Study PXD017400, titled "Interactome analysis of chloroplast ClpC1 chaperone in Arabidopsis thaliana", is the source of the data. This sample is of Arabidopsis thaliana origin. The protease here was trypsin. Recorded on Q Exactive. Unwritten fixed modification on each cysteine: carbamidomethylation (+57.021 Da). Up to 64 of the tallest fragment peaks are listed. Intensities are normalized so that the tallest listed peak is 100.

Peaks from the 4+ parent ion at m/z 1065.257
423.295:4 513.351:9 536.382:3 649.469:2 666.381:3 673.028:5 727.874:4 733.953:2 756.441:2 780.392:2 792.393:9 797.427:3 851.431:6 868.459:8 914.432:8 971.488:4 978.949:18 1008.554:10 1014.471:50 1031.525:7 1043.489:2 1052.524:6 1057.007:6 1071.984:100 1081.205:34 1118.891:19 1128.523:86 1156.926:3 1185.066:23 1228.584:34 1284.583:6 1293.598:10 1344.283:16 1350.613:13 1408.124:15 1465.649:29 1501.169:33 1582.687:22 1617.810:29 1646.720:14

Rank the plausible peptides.
1. LIPVLLENMAYADDDESLLDAEEDESQPDRDQDLKPR	99%

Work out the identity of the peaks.
b4: 423.295
y4: 513.351
b5: 536.382
b6: 649.469
internal PVLLEN: 666.381
y12^2+: 727.874
y6: 756.441
y13^2+: 792.393
y15^2+: 914.432
y16^2+: 978.949
y17^2+: 1014.471
y18^2+: 1071.984
y19^2+: 1128.523
y20^2+: 1185.066
y21^2+: 1228.584
y22-NH3^2+: 1284.583
y23^2+: 1350.613
y24^2+: 1408.124
y25^2+: 1465.649
y26^2+: 1501.169
y27^2+: 1582.687

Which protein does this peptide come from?
Transportin-1 (TRN1, Q8H0U4), residues 307 to 343 (shared; other genes: 3).